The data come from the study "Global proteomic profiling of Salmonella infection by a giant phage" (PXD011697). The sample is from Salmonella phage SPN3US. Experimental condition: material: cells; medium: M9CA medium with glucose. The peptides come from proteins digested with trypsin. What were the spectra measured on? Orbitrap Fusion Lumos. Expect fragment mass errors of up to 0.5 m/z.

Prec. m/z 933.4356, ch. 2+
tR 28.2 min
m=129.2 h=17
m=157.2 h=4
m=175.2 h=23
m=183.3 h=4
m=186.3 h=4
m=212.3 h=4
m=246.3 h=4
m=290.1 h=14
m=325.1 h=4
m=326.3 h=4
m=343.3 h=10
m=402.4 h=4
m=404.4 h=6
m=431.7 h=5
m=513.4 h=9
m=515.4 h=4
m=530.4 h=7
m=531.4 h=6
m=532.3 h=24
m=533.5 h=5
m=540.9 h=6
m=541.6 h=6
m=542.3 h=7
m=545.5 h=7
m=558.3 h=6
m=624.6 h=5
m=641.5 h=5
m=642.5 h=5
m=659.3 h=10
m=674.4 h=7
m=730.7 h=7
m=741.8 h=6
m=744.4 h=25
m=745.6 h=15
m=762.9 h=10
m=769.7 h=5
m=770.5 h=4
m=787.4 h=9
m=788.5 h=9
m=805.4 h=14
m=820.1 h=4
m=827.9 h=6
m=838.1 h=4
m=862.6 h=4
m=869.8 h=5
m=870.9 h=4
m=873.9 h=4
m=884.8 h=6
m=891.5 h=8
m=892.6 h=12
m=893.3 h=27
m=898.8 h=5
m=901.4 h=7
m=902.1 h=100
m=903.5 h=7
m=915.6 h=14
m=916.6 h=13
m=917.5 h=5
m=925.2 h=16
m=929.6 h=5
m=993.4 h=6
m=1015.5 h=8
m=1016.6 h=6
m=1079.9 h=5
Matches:
* KVDSQTQSTM[+15.9949]PDKNDR (confidence 0.99)
Modified residues: oxidation on M10 | Precursor error: -1.0 ppm | Matched intensity: 31% | Bond coverage: 11 of 15 | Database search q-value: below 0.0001
Ions assigned: 175.2 y(1) | 290.1 y(2) | 404.4 y(3) | 532.3 y(4) | 744.4 y(6) | 891.5 y(7) | 820.1 y(14)^2 | 343.3 b(3) | 558.3 b(5) | 659.3 b(6) | 787.4 b(7) | 157.2 y(1)-18 | 325.1 b(3)-18 | 326.3 b(3)-17 | 641.5 b(6)-18 | 402.4 a(4) | 530.4 a(5) | 533.5 y(4) iso1 | 745.6 y(6) iso1